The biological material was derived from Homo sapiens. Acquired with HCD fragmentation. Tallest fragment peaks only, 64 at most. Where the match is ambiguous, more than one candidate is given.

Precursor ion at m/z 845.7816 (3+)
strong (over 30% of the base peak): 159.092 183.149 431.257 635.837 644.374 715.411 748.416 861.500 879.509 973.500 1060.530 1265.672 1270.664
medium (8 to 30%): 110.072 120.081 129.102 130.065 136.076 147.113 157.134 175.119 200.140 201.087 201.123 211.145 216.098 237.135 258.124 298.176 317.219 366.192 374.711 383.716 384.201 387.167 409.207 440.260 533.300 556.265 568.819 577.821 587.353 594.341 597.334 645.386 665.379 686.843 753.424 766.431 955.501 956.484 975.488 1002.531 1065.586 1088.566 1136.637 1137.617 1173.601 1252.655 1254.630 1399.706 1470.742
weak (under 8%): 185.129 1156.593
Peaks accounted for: 879.51 b8+ | 1270.66 y13+ | 159.09 imm(W) | 1265.67 b11+ | 1060.53 y11+ | 644.37 y7+ | 635.84 y13++ | 431.26 y4+ | 715.41 y8+ | 748.42 b7-H2O+ | 183.15 internal PL-CO | 861.50 b8-H2O+ | 973.50 y10+ | 766.43 b7+ | 665.38 b6+ | 1065.59 b9+ | 129.10 y1-H2O+ | 587.35 y6+ | 110.07 imm(H) | 1136.64 b10+ | 533.30 b9++ | 384.20 b3+ | 211.15 internal PL | 366.19 b3-H2O+ | 374.71 b7-H2O++ | 1173.60 y12+ | 120.08 imm(F) | 1399.71 y14+ | 147.11 y1+ | 556.27 internal PLSEE | 568.82 b10++ | 258.12 internal WA | 298.18 internal PLS | 237.14 b2+ | 157.13 internal LA-CO | 1470.74 y15+ | 317.22 y3+ | 594.34 b5+ | 383.72 b7++ | 387.17 internal WAE | 440.26 b8++ | 201.12 internal LS | 201.09 internal AE | 1252.66 y13-H2O+ | 1156.59 y12-NH3+ | 185.13 internal LA
Proposed sequence: HVFPLATLWAEPLSEEAGGVNGLK
Chance of being right: 0.99
Competing matches: none close
PTMs: none
Elemental formula: C117H179N29O34
Monoisotopic mass: 2534.3169 Da
Intensity explained: 84%
Precursor neutral mass: 2534.323 Da